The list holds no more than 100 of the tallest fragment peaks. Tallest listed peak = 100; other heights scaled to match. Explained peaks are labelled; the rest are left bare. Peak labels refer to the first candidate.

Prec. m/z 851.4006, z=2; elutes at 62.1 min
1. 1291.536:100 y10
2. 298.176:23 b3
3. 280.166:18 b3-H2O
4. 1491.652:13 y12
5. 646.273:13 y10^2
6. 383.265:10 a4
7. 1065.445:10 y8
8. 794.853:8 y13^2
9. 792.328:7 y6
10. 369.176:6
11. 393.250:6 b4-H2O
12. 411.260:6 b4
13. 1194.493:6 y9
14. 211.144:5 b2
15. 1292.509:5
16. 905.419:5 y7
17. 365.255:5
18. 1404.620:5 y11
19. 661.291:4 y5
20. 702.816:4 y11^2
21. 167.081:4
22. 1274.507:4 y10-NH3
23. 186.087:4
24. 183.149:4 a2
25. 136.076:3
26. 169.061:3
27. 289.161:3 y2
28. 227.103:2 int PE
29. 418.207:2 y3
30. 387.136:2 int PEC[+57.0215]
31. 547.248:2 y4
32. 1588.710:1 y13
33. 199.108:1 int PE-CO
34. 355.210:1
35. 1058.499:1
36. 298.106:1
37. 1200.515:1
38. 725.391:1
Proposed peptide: LPSLPEC[+57.0215]LMNEENR - 99%
Modified residues: carbamidomethylation on C7
Elemental formula: C70H116N20O25S2
Calculated mass: 1700.7862 Da
Error: +0.3 ppm
Bond coverage: 12 of 13
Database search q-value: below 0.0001
Protein match: Uncharacterized protein (SMACR_00508, A0A8S9A3A0)
Protein positions: 18-31
Residues whose order the peaks leave open: N13-R14

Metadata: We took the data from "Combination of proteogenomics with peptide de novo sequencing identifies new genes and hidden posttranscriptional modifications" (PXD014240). Species of origin: Sordaria macrospora. The digestion used trypsin.